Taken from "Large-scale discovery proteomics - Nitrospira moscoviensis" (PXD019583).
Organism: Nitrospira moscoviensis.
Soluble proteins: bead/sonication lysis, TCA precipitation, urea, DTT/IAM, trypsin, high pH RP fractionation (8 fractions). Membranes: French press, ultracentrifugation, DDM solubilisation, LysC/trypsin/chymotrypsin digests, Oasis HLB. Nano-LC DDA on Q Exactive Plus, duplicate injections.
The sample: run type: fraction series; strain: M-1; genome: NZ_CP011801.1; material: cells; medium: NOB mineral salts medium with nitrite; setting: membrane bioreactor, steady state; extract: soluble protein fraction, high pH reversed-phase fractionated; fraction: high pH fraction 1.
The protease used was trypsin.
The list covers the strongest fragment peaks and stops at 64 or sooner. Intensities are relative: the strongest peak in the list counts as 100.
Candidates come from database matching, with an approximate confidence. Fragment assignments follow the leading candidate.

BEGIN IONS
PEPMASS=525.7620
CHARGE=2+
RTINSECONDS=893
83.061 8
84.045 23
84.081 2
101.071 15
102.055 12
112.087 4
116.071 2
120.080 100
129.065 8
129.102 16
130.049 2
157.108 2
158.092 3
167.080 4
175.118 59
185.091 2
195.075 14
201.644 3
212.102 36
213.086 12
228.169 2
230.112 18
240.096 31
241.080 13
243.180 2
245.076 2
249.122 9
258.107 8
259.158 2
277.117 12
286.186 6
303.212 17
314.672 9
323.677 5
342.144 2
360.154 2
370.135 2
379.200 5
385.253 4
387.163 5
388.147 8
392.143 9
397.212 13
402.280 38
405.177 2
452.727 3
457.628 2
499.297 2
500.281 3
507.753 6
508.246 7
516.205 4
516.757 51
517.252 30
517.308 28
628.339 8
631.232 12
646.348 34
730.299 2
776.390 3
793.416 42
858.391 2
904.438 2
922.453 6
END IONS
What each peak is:
175.118 y1 +R
303.212 y2 +K
402.280 y3 +V
517.308 y4 +D
259.158 y4 2+
646.348 y5 +E
323.677 y5 2+
793.416 y6 +F
397.212 y6 2+
922.453 y7 +E
258.107 b2 +QE
405.177 b3 +F
157.108 y1-H2O
158.092 y1-NH3
286.186 y2-NH3
385.253 y3-NH3
499.297 y4-H2O
500.281 y4-NH3
628.339 y5-H2O
314.672 y5-H2O 2+
776.390 y6-NH3
452.727 y7-H2O 2+
240.096 b2-H2O
241.080 b2-NH3
387.163 b3-H2O
388.147 b3-NH3
516.205 b4-H2O
631.232 b5-H2O
730.299 b6-H2O
858.391 b7-H2O
101.071 a1
230.112 a2
516.757 parent-H2O 2+
517.252 parent-NH3 2+
228.169 int(VK)
245.076 int(ED)
249.122 int(EF-CO)
277.117 int(EF)
392.143 int(FED)
84.045 imm E-H2O
84.081 imm K-NH3
102.055 imm E
112.087 imm R-NH3
120.080 imm F
Possible peptides:
  QEFEDVKR	99%
Chemical formula: C45H71N13O16; Calculated monoisotopic mass: 1049.5142 Da; Intensity explained: 83%; Cleavages seen: 7 of 7; Species: Nitrospira moscoviensis; Measured neutral mass: 1049.509 Da